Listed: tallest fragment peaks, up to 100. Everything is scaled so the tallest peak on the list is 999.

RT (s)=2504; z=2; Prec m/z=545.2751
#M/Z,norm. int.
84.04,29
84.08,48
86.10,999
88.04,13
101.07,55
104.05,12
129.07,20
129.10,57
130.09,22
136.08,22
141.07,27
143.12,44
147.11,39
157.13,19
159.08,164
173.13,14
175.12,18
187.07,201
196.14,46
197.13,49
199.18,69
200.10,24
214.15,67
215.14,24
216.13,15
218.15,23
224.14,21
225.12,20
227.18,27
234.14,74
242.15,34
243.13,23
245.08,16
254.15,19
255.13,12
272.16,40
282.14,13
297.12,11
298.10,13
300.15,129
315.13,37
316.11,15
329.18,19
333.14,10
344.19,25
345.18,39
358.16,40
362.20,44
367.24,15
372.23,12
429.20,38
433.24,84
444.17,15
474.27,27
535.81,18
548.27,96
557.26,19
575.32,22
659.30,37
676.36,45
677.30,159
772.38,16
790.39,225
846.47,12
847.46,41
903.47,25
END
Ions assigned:
m/z 147.11: y1
m/z 234.14: y2
m/z 362.20: y3
m/z 433.24: y4
m/z 548.27: y5
m/z 790.39: y7
m/z 903.47: y8
m/z 187.07: b2
m/z 300.15: b3
m/z 129.10: y1-H2O
m/z 130.09: y1-NH3
m/z 216.13: y2-H2O
m/z 344.19: y3-H2O
m/z 345.18: y3-NH3
m/z 659.30: y6-H2O
m/z 772.38: y7-H2O
m/z 282.14: b3-H2O
m/z 88.04: a1
m/z 159.08: a2
m/z 272.16: a3
m/z 199.18: int(IL-CO)
m/z 200.10: int(AQ)
m/z 215.14: int(LE-CO)
m/z 225.12: int(LE-H2O)
m/z 227.18: int(IL)
m/z 243.13: int(LE)
m/z 245.08: int(ED)
m/z 298.10: int(EDA-H2O)
m/z 315.13: int(DAQ)
m/z 316.11: int(EDA)
m/z 358.16: int(LED)
m/z 429.20: int(LEDA)
m/z 444.17: int(EDAQ)
m/z 84.04: immonium E-H2O
m/z 84.08: immonium K-NH3
m/z 86.10: immonium L/I
m/z 101.07: immonium Q
Sequence: DAILEDAQSK
Chance of being right: 0.99
PTMs: none
Formula: C45H76N12O19
Monoisotopic mass: 1088.5350 Da
Precursor mass error: +0.6 ppm
Explained intensity: 77%
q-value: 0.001
Neutral mass: 1088.536 Da
Order not fixed by the main ion series: D1-A2, L4-E5

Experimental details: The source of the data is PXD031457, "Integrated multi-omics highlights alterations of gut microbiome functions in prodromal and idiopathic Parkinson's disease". The sample: organism: human gut metagenome; material: feces; clinical group: idiopathic REM sleep behaviour disorder. Digestion: trypsin. Acquisition instrument: Q Exactive HF.